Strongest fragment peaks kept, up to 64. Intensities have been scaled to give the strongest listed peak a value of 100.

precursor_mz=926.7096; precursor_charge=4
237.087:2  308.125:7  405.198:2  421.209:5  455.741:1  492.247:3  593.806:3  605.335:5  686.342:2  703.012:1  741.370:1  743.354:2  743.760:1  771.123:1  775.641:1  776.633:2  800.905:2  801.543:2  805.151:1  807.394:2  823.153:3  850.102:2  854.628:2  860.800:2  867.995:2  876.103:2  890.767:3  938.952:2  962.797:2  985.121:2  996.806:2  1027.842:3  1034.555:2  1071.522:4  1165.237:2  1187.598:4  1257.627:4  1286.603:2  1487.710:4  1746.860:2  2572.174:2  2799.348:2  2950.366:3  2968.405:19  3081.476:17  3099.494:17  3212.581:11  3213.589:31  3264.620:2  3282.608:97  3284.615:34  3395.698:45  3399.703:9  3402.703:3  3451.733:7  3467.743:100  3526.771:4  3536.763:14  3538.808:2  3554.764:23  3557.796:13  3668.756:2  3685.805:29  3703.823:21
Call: YGVKPHDIFEANDLFENTNHTQVQSTLLALASM [fairly high]
PTMs: none; Chemical formula: C164H251N43O53S; Precursor error: +2.8 ppm; Intensity explained: 50%; Bonds covered: 12 of 32; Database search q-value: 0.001; Species: Homo sapiens; Neutral mass: 3702.809 Da; Specificity: one end was not made by the enzyme
Peak annotations: 237.087 = y2 | 308.125 = y3 | 421.209 = y4 | 455.741 = b8^2 | 492.247 = y5 | 593.806 = b10^2 | 605.335 = y6 | 686.342 = b12^2 | 890.767 = b23^3 | 1034.555 = y10 | 1071.522 = b28^3 | 1257.627 = b11 | 1746.860 = b15 | 2968.405 = b26-H2O | 3081.476 = b27-H2O | 3099.494 = b27 | 3212.581 = b28 | 3213.589 = b28+i | 3467.743 = b31 | 3526.771 = a32 | 3536.763 = b32-H2O | 3554.764 = b32 | 3703.823 = precursor

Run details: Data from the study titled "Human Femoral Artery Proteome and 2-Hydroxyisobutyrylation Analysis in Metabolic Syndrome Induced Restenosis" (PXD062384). Species sampled: Homo sapiens. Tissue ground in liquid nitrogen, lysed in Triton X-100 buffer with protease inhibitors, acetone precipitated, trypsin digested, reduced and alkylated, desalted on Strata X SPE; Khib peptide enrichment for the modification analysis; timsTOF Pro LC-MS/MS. Digest: trypsin. Data acquired on timsTOF Pro. The software merged each recognised isotope cluster into one peak at charge 1.